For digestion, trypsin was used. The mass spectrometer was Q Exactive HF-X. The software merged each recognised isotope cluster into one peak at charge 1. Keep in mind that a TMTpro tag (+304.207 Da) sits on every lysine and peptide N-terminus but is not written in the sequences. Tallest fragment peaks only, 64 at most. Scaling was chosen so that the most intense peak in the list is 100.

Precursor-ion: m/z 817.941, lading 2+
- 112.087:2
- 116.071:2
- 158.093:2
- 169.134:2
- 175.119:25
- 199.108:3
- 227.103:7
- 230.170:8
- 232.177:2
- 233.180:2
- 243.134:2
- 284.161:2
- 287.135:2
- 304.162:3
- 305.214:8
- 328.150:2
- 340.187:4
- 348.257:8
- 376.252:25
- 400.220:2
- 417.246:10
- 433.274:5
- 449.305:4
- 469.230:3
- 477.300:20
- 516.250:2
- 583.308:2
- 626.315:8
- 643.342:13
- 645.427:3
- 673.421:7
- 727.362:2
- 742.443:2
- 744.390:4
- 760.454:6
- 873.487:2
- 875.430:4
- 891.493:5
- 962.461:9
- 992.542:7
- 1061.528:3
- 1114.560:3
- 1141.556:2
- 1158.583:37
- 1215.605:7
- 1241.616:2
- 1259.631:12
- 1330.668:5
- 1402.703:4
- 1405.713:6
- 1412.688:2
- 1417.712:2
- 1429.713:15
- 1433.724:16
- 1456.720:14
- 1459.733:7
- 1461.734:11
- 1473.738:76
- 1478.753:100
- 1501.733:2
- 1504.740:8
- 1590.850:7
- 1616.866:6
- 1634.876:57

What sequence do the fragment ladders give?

For precursor m/z 817.941 and charge 2+: neutral mass 1633.867 Da.

With water plus a proton (19.018) as the starting point, the y ladder from the C-terminus reads:
y1 175.119: +156.101 = R
y2 304.162: +129.043 = E
y3 417.246: +113.084 = L/I
y5 643.342: +226.096 = tentatively E + P, order unknown
y6 744.390: +101.048 = T
y7 875.430: +131.040 = M
y8 962.461: +87.031 = S
y9 1061.528: +99.067 = V
y10 1158.583: +97.055 = P
y11 1259.631: +101.048 = T
Step from the final y ion to the whole peptide (MH+): 375.24 = A with the terminal +304.21

b series read N-terminus first; origin at a proton (1.007):
b1 376.252: +375.245 = A with the terminal +304.21
b2 477.300: +101.048 = T
b4 673.421: +196.121 = tentatively P + V, order unknown
b5 760.454: +87.033 = S
b6 891.493: +131.039 = M
b7 992.542: +101.049 = T

Combined: ATPVSMT{226.096}LER. These steps give only the mass of each gap. I and L are not distinguished.

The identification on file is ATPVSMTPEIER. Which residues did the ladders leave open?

PE weighs 226.095, for the gap of 226.096.
Its calculated mass is 1633.867 Da, and the precursor gives 1633.867.

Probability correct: 99%
Fragment assignments:
ion	m/z
immonium R-NH3	112.087
y(1)-NH3	158.093
y(1)	175.119
internal-PVS	284.161
y(2)-NH3	287.135
y(2)	304.162
intact tag	305.214
internal-TPE	328.150
internal-PEI	340.187
a(1)	348.257
b(1)	376.252
y(3)-NH3	400.220
y(3)	417.246
a(2)	449.305
internal-PEIE	469.230
b(2)	477.300
internal-PVSMT	516.250
y(5)-NH3	626.315
y(5)	643.342
a(4)	645.427
b(4)	673.421
y(6)-NH3	727.362
b(5)-H2O	742.443
y(6)	744.390
b(5)	760.454
b(6)-H2O	873.487
y(7)	875.430
b(6)	891.493
y(8)	962.461
b(7)	992.542
y(9)	1061.528
y(10)-NH3	1141.556
y(10)	1158.583
y(11)-H2O	1241.616
y(11)	1259.631
precursor	1634.876